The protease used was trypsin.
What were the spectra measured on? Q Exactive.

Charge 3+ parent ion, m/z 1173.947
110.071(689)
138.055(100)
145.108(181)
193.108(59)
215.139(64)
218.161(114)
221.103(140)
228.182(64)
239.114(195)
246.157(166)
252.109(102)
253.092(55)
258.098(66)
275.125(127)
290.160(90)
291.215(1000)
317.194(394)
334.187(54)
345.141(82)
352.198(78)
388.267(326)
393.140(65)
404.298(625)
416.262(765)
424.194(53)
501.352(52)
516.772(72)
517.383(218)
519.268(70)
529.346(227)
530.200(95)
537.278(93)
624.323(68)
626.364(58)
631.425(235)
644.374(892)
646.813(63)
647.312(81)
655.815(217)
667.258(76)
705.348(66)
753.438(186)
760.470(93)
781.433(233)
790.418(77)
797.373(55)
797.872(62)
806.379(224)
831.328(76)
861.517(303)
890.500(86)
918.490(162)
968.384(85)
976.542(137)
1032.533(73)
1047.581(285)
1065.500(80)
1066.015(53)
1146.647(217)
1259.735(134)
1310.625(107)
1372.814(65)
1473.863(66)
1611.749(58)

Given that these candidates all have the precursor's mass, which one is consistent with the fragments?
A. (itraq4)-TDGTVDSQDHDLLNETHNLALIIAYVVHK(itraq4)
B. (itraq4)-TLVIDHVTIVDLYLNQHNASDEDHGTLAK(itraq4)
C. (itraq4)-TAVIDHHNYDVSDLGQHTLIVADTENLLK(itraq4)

(C)
For the b and y ions, the match counts are 2 for A, 2 for B and 26 for C.

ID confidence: high
Annotated peaks: 110.071: immonium H; 145.108: tag ion; 215.139: internal TL; 218.161: a1; 221.103: internal HT-H2O; 239.114: internal HT; 246.157: b1; 252.109: internal HN; 253.092: internal DH; 275.125: internal HH; 291.215: y1; 317.194: b2; 334.187: internal HTL-H2O; 345.141: internal TEN; 352.198: internal HTL; 388.267: a3; 393.140: internal NYD; 404.298: y2; 416.262: b3; 424.194: internal GQHT; 501.352: a4; 516.772: b8(2+); 517.383: y3; 529.346: b4; 530.200: internal HNYD; 626.364: b5-H2O; 631.425: y4; 644.374: b5; 646.813: b10-H2O(2+); 647.312: b10-H2O(2+) iso1; 655.815: b10(2+); 705.348: b11(2+); 753.438: a6; 760.470: y5; 781.433: b6; 797.373: b13-H2O(2+); 797.872: b13-NH3(2+); 806.379: b13(2+); 861.517: y6; 890.500: a7; 918.490: b7; 976.542: y7; 1032.533: b8; 1047.581: y8; 1065.500: b18-H2O(2+); 1146.647: y9; 1259.735: y10; 1310.625: b10; 1372.814: y11; 1473.863: y12; 1611.749: b13